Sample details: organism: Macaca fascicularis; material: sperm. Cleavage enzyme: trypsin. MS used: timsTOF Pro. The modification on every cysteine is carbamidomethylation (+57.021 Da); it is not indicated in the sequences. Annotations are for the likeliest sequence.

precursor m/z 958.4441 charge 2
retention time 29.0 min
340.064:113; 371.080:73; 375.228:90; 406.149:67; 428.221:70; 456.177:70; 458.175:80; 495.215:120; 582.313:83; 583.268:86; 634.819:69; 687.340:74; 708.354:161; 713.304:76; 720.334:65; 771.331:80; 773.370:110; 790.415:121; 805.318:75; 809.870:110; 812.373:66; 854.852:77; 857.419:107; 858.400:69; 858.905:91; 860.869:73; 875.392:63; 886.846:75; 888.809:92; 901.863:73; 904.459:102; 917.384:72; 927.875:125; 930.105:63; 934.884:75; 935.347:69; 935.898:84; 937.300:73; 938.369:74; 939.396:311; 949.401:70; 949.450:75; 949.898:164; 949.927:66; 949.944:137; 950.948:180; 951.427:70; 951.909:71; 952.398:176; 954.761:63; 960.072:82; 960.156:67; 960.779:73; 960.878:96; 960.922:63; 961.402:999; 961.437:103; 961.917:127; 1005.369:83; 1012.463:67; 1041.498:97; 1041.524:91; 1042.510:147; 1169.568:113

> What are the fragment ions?
375.228	y(3)+
634.819	y(10)++
708.354	y(11)++
771.331	b(13)++
773.370	y(6)-NH3+
790.415	y(6)+
858.400	y(14)++
858.905	y(14)++ isotope
875.392	b(8)+
904.459	y(7)+
949.450	parent-H2O++
949.944	parent-NH3++
1012.463	b(9)+
1041.524	y(8)+
1169.568	y(9)+

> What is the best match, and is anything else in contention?
EAGNEFVQHNTWQLSR
Match confidence: confident
Close rivals: none

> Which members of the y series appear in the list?
y3, y6, y7, y8, y9, y10, y11 and y14.

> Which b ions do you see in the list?
b8, b9 and b13.